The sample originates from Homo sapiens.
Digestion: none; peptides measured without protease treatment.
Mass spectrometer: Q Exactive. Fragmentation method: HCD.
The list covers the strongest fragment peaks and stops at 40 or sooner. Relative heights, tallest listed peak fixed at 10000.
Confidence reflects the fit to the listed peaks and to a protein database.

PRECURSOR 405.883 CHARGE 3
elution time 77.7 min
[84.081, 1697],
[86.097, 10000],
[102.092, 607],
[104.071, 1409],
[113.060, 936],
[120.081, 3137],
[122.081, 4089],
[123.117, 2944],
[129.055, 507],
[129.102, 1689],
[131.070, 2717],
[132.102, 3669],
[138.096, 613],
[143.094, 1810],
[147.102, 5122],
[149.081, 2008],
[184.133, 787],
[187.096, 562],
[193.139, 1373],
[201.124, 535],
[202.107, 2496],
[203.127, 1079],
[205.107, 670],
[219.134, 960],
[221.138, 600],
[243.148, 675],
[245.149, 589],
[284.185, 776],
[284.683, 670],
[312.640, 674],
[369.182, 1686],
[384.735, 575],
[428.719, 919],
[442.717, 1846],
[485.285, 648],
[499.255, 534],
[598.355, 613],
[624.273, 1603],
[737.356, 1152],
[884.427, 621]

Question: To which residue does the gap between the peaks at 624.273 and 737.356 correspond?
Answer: The match is leucine or isoleucine (L/I): gap 113.083, residue mass 113.084.

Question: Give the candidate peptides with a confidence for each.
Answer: KENDHLFLSL 99%

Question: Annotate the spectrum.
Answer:
- 84.081: imm. K-NH3
- 86.097: imm. L/I
- 120.081: imm. F
- 132.102: y1
- 201.124: y2-H2O
- 219.134: y2
- 312.640: b5++
- 369.182: b6++
- 442.717: b7++
- 499.255: b8++
- 624.273: b5
- 737.356: b6
- 884.427: b7

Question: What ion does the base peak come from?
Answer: The m/z 86.097 peak is imm. L/I, meaning the immonium ion of leucine or isoleucine.

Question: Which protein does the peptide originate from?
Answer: Calcium-binding and coiled-coil domain-containing protein 2 (CALCOCO2, Q13137), residues 263 to 272.

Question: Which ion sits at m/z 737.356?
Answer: The identity of the m/z 737.356 peak is b6: the first 6 residues (KENDHL), charge 1+.